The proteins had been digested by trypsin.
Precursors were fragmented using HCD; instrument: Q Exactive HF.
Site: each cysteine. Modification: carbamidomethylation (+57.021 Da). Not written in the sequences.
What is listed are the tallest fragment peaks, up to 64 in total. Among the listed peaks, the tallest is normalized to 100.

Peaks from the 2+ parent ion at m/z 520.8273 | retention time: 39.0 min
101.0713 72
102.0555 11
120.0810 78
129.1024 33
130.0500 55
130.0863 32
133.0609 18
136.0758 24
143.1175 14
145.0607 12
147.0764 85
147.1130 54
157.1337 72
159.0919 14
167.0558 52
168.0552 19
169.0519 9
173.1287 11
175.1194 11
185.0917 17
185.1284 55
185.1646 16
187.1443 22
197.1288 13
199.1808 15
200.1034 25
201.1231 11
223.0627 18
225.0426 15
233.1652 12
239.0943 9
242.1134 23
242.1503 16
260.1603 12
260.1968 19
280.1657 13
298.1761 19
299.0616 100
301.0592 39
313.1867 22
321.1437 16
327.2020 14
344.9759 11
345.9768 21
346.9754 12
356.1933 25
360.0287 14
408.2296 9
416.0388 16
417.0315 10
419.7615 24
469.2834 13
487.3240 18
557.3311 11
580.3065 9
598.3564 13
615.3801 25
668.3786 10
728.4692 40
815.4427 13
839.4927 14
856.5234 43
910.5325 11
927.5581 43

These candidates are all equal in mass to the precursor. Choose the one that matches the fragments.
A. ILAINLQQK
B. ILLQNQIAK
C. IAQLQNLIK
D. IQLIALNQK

Answer: C
b and y ions with a match: 2 for A, 2 for B, 10 for C and 3 for D.

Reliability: firm, 99%
Fragment ions:
  101.0713 Q immonium
  129.1024 y1-H2O
  130.0863 y1-NH3
  147.1130 y1
  157.1337 a2
  185.1284 b2
  260.1968 y2
  313.1867 b3
  356.1933 int. LQN
  487.3240 y4
  598.3564 y5-NH3
  615.3801 y5
  668.3786 b6
  728.4692 y6
  839.4927 y7-NH3
  856.5234 y7
  910.5325 y8-NH3
  927.5581 y8